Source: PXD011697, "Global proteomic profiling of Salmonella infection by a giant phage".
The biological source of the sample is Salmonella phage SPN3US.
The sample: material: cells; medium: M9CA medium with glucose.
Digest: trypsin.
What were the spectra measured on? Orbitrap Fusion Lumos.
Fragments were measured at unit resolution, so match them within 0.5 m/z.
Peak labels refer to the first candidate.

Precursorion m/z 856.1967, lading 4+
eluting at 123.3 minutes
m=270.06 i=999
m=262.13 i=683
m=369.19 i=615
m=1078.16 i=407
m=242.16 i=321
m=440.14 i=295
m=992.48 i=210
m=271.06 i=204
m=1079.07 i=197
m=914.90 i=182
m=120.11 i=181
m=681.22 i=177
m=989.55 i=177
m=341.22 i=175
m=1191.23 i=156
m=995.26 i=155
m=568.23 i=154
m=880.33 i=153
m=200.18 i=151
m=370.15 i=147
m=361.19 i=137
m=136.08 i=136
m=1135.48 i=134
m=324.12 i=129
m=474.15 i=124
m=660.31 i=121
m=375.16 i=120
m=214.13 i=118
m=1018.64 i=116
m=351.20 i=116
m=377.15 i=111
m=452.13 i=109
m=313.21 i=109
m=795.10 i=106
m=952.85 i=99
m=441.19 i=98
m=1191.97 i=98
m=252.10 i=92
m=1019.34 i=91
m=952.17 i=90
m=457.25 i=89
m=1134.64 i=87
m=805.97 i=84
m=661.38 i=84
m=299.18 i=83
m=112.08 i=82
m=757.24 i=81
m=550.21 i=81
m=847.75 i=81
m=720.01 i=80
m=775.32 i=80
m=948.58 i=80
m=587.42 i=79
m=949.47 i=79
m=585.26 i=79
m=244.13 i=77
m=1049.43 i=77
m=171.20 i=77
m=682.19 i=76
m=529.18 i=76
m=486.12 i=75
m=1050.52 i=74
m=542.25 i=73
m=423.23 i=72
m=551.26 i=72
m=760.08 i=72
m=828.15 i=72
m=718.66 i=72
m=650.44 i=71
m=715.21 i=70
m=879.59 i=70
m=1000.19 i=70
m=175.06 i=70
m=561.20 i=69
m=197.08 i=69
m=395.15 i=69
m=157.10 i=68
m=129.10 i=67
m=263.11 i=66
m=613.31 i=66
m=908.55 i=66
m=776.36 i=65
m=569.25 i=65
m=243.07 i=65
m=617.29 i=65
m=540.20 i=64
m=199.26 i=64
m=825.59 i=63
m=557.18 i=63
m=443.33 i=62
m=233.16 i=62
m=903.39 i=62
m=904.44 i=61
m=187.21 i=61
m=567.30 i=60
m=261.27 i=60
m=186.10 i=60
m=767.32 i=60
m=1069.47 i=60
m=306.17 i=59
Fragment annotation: 120.11: immonium F; 157.10: y1-H2O; 175.06: y1; 242.16: a2; 244.13: y2-H2O; 252.10: b2-H2O; 262.13: y2; 270.06: b2; 341.22: a3 or b6^2; 351.20: b3-H2O; 369.19: b3; 370.15: b3 iso1; 377.15: y3; 423.23: b4-NH3; 440.14: b4; 441.19: b4 iso1; 540.20: a5; 550.21: b5-H2O; 561.20: y5; 568.23: b5; 569.25: b5 iso1; 660.31: y6; 681.22: b6 or y12^2; 775.32: y7; 795.10: y14^2; 880.33: y16^2; 903.39: y8; 948.58: y17^2; 952.17: y26^3; 992.48: y18^2; 1018.64: y28^3 or y9; 1049.43: y19^2; 1078.16: y20^2; 1134.64: y21^2; 1191.23: y22^2
Proposed peptide: [+26.0157]-ENVAQLFNVLLGDSHGLNIETLDKDVALDSR
Probability correct: 90%
Modified residues: an acetaldehyde adduct on the N-terminus
Monoisotopic mass: 3420.7525 Da
Error: +1.5 ppm
Bond coverage: 19 of 30
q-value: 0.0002
Measured neutral mass: 3420.758 Da
Residues the ladder does not order: E1-N2, L6-V9, G16-L17, N18-D23, A27-L28